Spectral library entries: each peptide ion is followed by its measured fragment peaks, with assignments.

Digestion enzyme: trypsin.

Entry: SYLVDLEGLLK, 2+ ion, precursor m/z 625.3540
999.606,46 y9;
886.528,41 y8;
787.456,53 y7;
767.340,13;
740.390,30;
739.890,24;
706.444,11;
607.385,9;
584.311,28;
572.345,14;
559.335,7;
556.315,6;
549.267,6;
543.262,9;
529.776,5;
528.263,7;
515.252,8;
496.277,6;
471.229,14;
461.262,5;
453.270,9;
442.164,7;
430.304,12 y4;
397.209,9;
395.156,5;
379.242,5;
373.284,5 y3;
369.212,4;
364.187,18 b3;
358.146,6;
341.189,8;
310.212,16;
284.134,19;
282.183,5;
280.166,10;
274.106,5;
273.151,7;
271.144,61;
270.147,5;
266.150,7;
264.196,11;
261.160,9;
259.149,12;
258.144,5;
251.103,52 b2;
249.150,21;
243.134,8;
240.137,5;
235.106,4;
233.166,9;
227.138,10;
223.108,100 a2;
221.130,4;
219.097,18;
217.080,4;
215.139,16;
213.160,11;
211.144,17;
203.103,12;
201.120,16;
199.146,13;
197.129,10;
189.085,6;
187.138,35;
185.140,35;
183.137,12;
175.119,9;
173.129,12;
171.091,8;
169.119,13;
167.082,6;
159.092,12;
156.076,12;
147.113,14 y1;
143.117,8;
138.055,15;
132.102,8;
129.100,22;
120.080,61;
110.071,23;
104.053,7
How sure: very high, 99%

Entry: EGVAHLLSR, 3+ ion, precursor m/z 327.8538
852.504,8 y8;
795.487,4 y7;
696.417,26 y6;
661.378,5;
625.379,27 y5;
625.375,8;
582.386,16;
557.306,21;
537.327,4;
505.238,7;
488.319,37 y4;
460.253,15;
456.307,15;
411.249,3;
383.244,9;
375.235,17 y3;
322.187,4 internal AHL;
308.178,2;
288.203,14;
279.156,43;
262.153,7 y2;
251.048,15;
240.134,3;
235.133,2;
227.102,6;
223.157,2;
209.103,16;
192.077,5;
187.144,3;
185.146,2;
181.110,5;
176.988,3;
175.003,68;
171.102,4;
166.061,4;
157.102,5;
156.134,14;
147.113,17;
143.115,12;
141.065,5;
136.078,10;
129.102,100;
127.087,2;
120.081,21;
116.071,2;
113.069,1;
110.072,22 immonium H;
103.127,4
How sure: very high, 99%

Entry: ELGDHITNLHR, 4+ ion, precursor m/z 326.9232
1164.563,26;
1062.550,10;
1062.544,58 y9;
1044.540,33 y9-H2O;
1043.542,8;
1027.500,15;
1005.532,6;
1005.524,35 y8;
1000.931,22;
988.488,31 y8-NH3;
970.483,12;
890.499,73 y7;
753.444,19;
753.439,19 y6;
736.408,5 y6-NH3;
640.354,59 y5;
638.283,9;
623.330,5 y5-NH3;
620.279,8;
563.255,3;
539.306,24 y4;
524.247,7;
517.146,5;
506.235,7;
505.223,14;
435.246,7;
425.263,13;
425.262,21 y3;
423.200,9 internal LGDH;
405.189,4;
395.203,6;
312.178,64 y2;
311.150,19;
310.115,27 internal GDH;
299.125,4;
282.120,8;
281.125,12;
271.144,3;
270.157,4 y4²⁺;
264.109,4;
236.067,3;
229.131,2;
227.199,2;
225.135,3;
225.113,18;
223.168,3;
223.156,9;
215.138,15 a2;
197.128,100;
187.144,5;
185.138,2;
175.035,91;
164.082,2;
158.092,4 y1-NH3;
152.107,3;
147.113,2;
143.118,3;
129.080,23;
127.050,4;
120.080,4;
110.071,47 immonium H;
102.055,8 a1
How sure: very high, 99%